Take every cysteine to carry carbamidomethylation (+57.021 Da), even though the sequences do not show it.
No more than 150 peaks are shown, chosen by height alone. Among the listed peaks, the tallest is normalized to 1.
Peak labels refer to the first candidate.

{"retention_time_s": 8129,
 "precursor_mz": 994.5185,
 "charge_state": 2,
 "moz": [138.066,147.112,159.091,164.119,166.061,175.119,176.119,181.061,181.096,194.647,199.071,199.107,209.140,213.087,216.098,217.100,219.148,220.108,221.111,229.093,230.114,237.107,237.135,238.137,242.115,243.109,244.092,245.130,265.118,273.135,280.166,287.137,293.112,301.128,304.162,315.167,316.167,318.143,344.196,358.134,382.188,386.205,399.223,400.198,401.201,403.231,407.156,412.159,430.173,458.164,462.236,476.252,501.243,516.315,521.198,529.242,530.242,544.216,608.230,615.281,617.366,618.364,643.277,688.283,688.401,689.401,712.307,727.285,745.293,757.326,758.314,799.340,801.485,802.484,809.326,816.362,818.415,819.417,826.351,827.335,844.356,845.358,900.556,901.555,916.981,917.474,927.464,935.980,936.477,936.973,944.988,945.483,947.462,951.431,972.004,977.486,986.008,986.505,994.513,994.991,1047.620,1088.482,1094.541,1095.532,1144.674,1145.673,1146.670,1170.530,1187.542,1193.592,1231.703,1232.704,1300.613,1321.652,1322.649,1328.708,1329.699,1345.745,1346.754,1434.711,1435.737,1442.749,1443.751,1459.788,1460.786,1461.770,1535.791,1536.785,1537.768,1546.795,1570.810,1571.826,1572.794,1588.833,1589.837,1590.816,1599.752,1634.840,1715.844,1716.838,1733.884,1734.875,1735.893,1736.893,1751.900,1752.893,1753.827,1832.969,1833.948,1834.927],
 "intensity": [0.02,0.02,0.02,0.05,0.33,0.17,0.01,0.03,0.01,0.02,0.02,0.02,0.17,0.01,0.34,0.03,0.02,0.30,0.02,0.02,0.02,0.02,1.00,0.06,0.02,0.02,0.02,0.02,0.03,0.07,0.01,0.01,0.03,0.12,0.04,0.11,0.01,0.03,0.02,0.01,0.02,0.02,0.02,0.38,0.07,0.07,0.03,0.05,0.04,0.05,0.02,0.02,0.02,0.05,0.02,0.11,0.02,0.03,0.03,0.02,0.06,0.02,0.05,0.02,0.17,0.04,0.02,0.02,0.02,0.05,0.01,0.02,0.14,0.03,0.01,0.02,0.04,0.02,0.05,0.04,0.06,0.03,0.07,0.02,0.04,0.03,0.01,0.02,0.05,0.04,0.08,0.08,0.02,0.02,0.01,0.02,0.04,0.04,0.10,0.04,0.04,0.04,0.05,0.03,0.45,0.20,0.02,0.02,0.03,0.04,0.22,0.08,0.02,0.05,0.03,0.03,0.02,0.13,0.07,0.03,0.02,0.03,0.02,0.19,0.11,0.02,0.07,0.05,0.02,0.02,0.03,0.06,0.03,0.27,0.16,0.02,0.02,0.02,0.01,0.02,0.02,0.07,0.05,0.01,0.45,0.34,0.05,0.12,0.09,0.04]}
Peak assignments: y1 +R (175.119); y2 +E (304.162); y3 +V (403.231); y4 +I (516.315); y5 +T (617.366); y6 +A (688.401); y7 +I (801.485); y8 +V (900.556); y9 +F (1047.620); y10 +P (1144.674); y11 +S (1231.703); y12 +N (1345.745); y13 +N (1459.788); y14 +E (1588.833); y15 +Y (1751.900); y16++ +H (944.988); b2 +VH (237.135); b3 +Y (400.198); b4 +E (529.242); b5 +N (643.277); b6 +N (757.326); b7 +S (844.356); b9 +PF (1088.482); b10 +V (1187.542); y2-NH3 (287.137); y3-NH3 (386.205); y12-NH3 (1328.708); y13-NH3 (1442.749); y14-H2O (1570.810); y15-H2O (1733.884); y15-NH3 (1734.875); y16-H2O++ (935.980); y16-NH3++ (936.477); b3-H2O (382.188); b7-H2O (826.351); b7-NH3 (827.335); b10-NH3 (1170.530); a2 (209.140); a4 (501.243); a7 (816.362); p-NH3++ (986.008); p++ (994.513); int(NN) (229.093); int(EN) (244.092); int(PF) (245.130); int(YE-CO) (265.118); int(HY-CO) (273.135); int(YE) (293.112); int(HY) (301.128); int(PFV) (344.196); int(ENN) (358.134); int(YEN) (407.156); int(HYE-H2O) (412.159); int(HYE) (430.173); int(YENN) (521.198); int(HYEN) (544.216); b2 M+1 (238.137); b3 M+1 (401.201); b4 M+1 (530.242); y5 M+1 (618.364); y6 M+1 (689.401); y7 M+1 (802.484); b7 M+1 (845.358); y8 M+1 (901.555); y16-NH3++ M+1 (936.973); y16++ M+1 (945.483); p-NH3++ M+1 (986.505); y10 M+1 (1145.673); y10 M+2 (1146.670); y11 M+1 (1232.704); y12 M+1 (1346.754); y13-NH3 M+1 (1443.751); y13 M+1 (1460.786); y14-H2O M+1 (1571.826); y14 M+1 (1589.837); y15-NH3 M+1 (1735.893); y15-NH3 M+2 (1736.893); y15 M+1 (1752.893)
Proposed peptide: VHYENNSPFVIATIVER, 0.99
Mods: none; Calculated mass: 1987.0163 Da; Precursor error: +3.1 ppm; Matched intensity: 71%; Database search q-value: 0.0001; Protein match: Dolichyl-diphosphooligosaccharide--protein glycosyltransferase subunit 1 (ribo-1, Q9GZH4)
Probably co-isolated: SQVFSTAADNQPTVTIQVFEGERPMTK/3 at m/z 994.49, with y1 (147.112); b2 (216.098); b3 (315.167); b4 (462.236); y4 (476.252); y7 (818.415); y8 (947.462); y10 (1193.592); y11 (1321.652); y13 (1535.791); y16 (1832.969)

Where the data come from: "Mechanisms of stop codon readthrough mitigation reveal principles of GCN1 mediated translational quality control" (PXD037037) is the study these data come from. Species in the dataset: Caenorhabditis elegans and Homo sapiens. Protein digestion was performed with trypsin. The measurements used Q Exactive HF as the mass spectrometer and HCD for fragmentation.